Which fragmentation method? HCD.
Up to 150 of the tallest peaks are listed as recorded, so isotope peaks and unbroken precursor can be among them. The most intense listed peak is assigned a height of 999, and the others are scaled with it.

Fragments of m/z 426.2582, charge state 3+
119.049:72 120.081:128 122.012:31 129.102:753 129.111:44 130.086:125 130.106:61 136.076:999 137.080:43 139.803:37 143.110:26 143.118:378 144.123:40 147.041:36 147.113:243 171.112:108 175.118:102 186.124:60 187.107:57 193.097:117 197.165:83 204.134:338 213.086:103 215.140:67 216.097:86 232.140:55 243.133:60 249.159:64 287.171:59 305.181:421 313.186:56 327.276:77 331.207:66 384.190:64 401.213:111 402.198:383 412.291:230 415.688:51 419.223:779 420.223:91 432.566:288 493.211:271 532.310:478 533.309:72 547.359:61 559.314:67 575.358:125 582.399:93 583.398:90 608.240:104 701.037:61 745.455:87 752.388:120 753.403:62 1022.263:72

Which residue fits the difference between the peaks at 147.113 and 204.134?
The difference is 57.021, which corresponds to glycine (G), residue mass 57.021.

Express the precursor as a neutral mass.
The neutral mass is 1275.753 Da, from (m/z − 1.00728) × 3.

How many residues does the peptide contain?
11 residues in total.

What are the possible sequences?
(+42.01)-KKILGYINTGK, firm

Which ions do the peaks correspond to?
- 129.102: y1-H2O+
- 130.086: y1-NH3+
- 130.106: y1-H2O+ isotope
- 136.076: imm Y
- 137.080: imm Y isotope
- 143.118: a1+
- 144.123: a1+ isotope
- 147.113: y1+
- 171.112: b1+
- 186.124: y2-H2O+
- 187.107: y2-NH3+
- 204.134: y2+
- 216.097: internal NT
- 287.171: y3-H2O+
- 305.181: y3+
- 401.213: y4-H2O+
- 402.198: y4-NH3+
- 412.291: b3+
- 419.223: y4+
- 420.223: y4+ isotope
- 532.310: y5+
- 533.309: y5+ isotope
- 582.399: b5+
- 745.455: b6+
- 752.388: y7+

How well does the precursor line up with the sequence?
Taking 426.2590 as the calculated m/z, the error equals -1.8 ppm.

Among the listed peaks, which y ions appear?
y1, y2, y3, y4, y5 and y7.

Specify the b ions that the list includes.
b1, b3, b5 and b6.